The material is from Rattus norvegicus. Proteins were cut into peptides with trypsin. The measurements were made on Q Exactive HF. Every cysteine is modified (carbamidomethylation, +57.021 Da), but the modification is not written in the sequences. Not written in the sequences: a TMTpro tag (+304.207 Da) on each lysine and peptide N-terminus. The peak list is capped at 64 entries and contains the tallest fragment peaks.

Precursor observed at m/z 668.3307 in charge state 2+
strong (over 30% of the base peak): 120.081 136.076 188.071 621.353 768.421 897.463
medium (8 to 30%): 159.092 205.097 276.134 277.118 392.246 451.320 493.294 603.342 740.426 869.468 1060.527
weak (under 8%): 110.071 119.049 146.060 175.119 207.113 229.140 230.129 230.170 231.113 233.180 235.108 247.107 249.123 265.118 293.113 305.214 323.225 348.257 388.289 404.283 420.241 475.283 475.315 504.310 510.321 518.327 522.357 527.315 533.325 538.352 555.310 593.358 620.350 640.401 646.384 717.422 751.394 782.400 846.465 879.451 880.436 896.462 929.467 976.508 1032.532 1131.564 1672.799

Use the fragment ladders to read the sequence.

Precursor m/z 668.3307 at 2+ works out to 1334.647 Da neutral mass.

b-ion ladder, read starting at the N-terminus, from a single proton (1.007):
b1 392.246: +391.239 = S with the terminal +304.21
b2 493.294: +101.048 = T
b3 621.353: +128.059 = Q
b4 768.421: +147.068 = F
b5 897.463: +129.042 = E
b6 1060.527: +163.064 = Y
b7 1131.564: +71.037 = A
MH+ minus water minus the last b ion: 186.08 = W

The match is STQFEYAW (calculated mass 1334.647 Da).

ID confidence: 0.99
Explained peaks: 897.46 -> b5, 621.35 -> b3, 136.08 -> imm(Y), 120.08 -> imm(F), 768.42 -> b4, 205.10 -> y1, 276.13 -> y2, 869.47 -> a5, 159.09 -> imm(W), 603.34 -> b3-H2O, 1060.53 -> b6, 392.25 -> b1, 493.29 -> b2, 277.12 -> internal FE, 740.43 -> a4, 1032.53 -> a6, 207.11 -> internal YA-CO, 593.36 -> a3, 305.21 -> tag ion, 475.28 -> b2-H2O, 1131.56 -> b7, 249.12 -> internal FE-CO, 235.11 -> internal YA, 265.12 -> internal EY-CO, 880.44 -> b5-NH3, 879.45 -> b5-H2O, 751.39 -> b4-NH3, 293.11 -> internal EY